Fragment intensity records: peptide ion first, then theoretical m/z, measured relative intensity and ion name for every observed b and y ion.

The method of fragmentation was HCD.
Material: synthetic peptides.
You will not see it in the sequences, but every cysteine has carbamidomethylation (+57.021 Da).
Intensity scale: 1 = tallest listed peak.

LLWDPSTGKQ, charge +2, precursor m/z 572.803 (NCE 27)
147.076 = 0.07 (y1)
227.175 = 0.38 (b2)
275.171 = 0.03 (y2)
309.166 = 0.11 (y6^2+)
332.193 = 0.04 (y3)
413.255 = 0.02 (b3)
433.241 = 0.06 (y4)
459.719 = 0.09 (y8^2+)
516.261 = 0.05 (y9^2+)
520.273 = 0.05 (y5)
528.282 = 0.09 (b4)
617.325 = 1.00 (y6)
732.352 = 0.30 (y7)
918.432 = 0.73 (y8)
1031.516 = 0.11 (y9)

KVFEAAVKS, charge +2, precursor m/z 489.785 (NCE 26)
106.050 = 0.13 (y1)
228.171 = 0.18 (b2)
234.145 = 0.40 (y2)
333.213 = 0.04 (y3)
375.239 = 0.04 (b3)
404.250 = 0.04 (y4)
475.287 = 0.11 (y5)
575.319 = 0.07 (b5)
604.330 = 0.07 (y6)
646.356 = 0.31 (b6)
745.424 = 1.00 (b7)
751.398 = 0.78 (y7)
850.467 = 0.38 (y8)

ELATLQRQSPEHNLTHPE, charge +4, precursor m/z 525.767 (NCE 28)
148.060 = 0.08 (y1)
243.134 = 0.06 (b2)
245.113 = 0.81 (y2)
382.172 = 0.02 (y3)
424.206 = 0.09 (y7^2+)
482.236 = 0.10 (y12^3+)
483.220 = 0.03 (y4)
524.922 = 0.41 (y13^3+)
537.254 = 0.09 (y9^2+)
562.617 = 0.73 (y14^3+)
580.770 = 0.03 (y10^2+)
596.304 = 0.86 (y5)
619.978 = 1.00 (y16^3+)
657.673 = 0.04 (y17^3+)
710.347 = 0.05 (y6)
786.879 = 0.02 (y13^2+)
843.421 = 0.02 (y14^2+)
847.406 = 0.02 (y7)

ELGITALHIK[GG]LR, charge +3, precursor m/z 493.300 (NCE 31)
175.119 = 0.03 (y1)
243.134 = 0.04 (b2)
288.203 = 0.02 (y2)
300.155 = 0.02 (b3)
390.746 = 0.24 (y5^2+)
447.288 = 0.15 (y6^2+)
482.806 = 0.16 (y7^2+)
530.341 = 0.13 (y3)
533.330 = 1.00 (y8^2+)
589.872 = 0.05 (y9^2+)
618.383 = 0.59 (y10^2+)
643.425 = 0.19 (y4)
674.925 = 0.03 (y11^2+)
780.484 = 0.22 (y5)
893.568 = 0.07 (y6)
964.605 = 0.03 (y7)
1065.653 = 0.03 (y8)

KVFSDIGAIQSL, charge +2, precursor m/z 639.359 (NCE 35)
132.102 = 0.53 (y1)
219.134 = 1.00 (y2)
228.171 = 0.05 (b2)
345.695 = 0.01 (b6^2+)
347.193 = 0.16 (y3)
374.205 = 0.07 (b7^2+)
375.239 = 0.08 (b3)
409.724 = 0.06 (b8^2+)
460.277 = 0.02 (y4)
462.271 = 0.03 (b4)
573.811 = 0.02 (b11^2+)
577.298 = 0.17 (b5)
690.382 = 0.16 (b6)
747.404 = 0.24 (b7)
818.441 = 0.94 (b8)
931.525 = 0.32 (b9)
1059.583 = 0.08 (b10)
1146.615 = 0.01 (b11)

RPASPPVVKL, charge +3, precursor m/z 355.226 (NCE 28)
132.102 = 0.01 (y1)
254.161 = 0.05 (b2)
255.145 = 0.03 (b5^2+)
260.197 = 0.24 (y2)
278.197 = 0.06 (y5^2+)
325.198 = 0.14 (b3)
326.723 = 0.12 (y6^2+)
359.265 = 0.13 (y3)
412.230 = 1.00 (b4)
458.334 = 0.07 (y4)
555.386 = 0.32 (y5)
652.439 = 0.05 (y6)

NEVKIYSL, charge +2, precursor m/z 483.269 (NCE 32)
132.102 = 0.98 (y1)
219.134 = 1.00 (y2)
244.093 = 0.68 (b2)
343.161 = 0.36 (b3)
382.197 = 0.14 (y3)
471.256 = 0.05 (b4)
495.281 = 0.07 (y4)
584.340 = 0.24 (b5)
623.376 = 0.56 (y5)
722.445 = 0.52 (y6)
747.404 = 0.13 (b6)
834.436 = 0.09 (b7)
851.487 = 0.06 (y7)